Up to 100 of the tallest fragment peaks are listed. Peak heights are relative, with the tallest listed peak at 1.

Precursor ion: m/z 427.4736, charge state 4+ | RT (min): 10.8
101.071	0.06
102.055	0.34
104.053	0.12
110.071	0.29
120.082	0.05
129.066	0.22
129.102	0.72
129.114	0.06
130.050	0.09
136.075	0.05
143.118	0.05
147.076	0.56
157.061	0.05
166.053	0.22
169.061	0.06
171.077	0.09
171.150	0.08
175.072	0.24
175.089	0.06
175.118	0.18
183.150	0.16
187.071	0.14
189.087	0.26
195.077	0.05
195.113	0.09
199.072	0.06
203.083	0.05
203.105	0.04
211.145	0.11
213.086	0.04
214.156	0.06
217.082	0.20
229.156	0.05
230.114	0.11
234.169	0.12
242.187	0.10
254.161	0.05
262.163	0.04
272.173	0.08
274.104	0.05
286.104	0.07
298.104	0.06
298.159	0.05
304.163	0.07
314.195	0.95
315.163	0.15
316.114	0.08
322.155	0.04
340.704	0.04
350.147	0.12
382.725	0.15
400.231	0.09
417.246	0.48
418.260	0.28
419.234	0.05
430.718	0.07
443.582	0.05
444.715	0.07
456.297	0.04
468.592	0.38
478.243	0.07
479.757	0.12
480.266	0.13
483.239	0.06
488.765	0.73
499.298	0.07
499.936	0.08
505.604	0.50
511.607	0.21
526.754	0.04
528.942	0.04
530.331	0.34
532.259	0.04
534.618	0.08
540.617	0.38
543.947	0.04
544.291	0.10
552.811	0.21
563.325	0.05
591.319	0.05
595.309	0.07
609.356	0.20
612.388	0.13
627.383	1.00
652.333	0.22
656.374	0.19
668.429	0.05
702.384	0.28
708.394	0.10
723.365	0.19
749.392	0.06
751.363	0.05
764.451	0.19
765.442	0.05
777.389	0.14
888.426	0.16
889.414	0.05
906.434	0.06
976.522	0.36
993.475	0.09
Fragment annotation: 175.118 [y1 +R], 304.163 [y2 +E], 417.246 [y3 +I], 530.331 [y4 +L], 627.383 [y5 +P], 314.195 [y5 2+], 764.451 [y6 +H], 382.725 [y6 2+], 976.522 [y8 +PD], 488.765 [y8 2+], 552.811 [y9 2+ +K], 609.356 [y10 2+ +L], 702.384 [y12 2+ +GE], 468.592 [y12 3+], 511.607 [y13 3+ +E], 540.617 [y14 3+ +S], 175.072 [b2 +SS], 479.757 [y8-H2O 2+], 157.061 [b2-H2O], 286.104 [b3-H2O], 147.076 [a2], 169.061 [int. EG-H2O], 183.150 [int. PL-CO], 187.071 [int. EG], 189.087 [int. SE-CO], 199.072 [int. SE-H2O], 211.145 [int. PL], 213.086 [int. PD], 217.082 [int. SE], 242.187 [int. LK], 274.104 [int. SEG], 298.104 [int. EGE-H2O], 316.114 [int. EGE], 350.147 [int. PDH], 478.243 [int. KPDH], 102.055 [Imm-E], 110.071 [Imm-H], 129.114 [Imm-R]
Proposed peptide: SSEGELKPDHPLIER
Confidence: confident
Runners-up: none found
Molecular formula: C73H119N21O26
Explained intensity: 59%
Backbone bonds with an ion: 12 of 14
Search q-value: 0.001
Residues whose order the peaks leave open: G4-E5, P8-D9

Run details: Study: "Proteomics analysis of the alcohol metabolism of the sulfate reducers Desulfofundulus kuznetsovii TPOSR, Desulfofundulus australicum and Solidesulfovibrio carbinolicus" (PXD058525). Sample details: organism: Desulfofundulus kuznetsovii; strain: TPOSR; material: cells; genotype: wild type; treatment: electron donor: butanol; dose: 5 mM; medium: sulfate basal medium with cobalt and vitamin B12; time: mid-exponential phase; setting: 55 °C. The peptides result from digestion with trypsin. Precursors were fragmented using HCD; instrument: Orbitrap Exploris 480.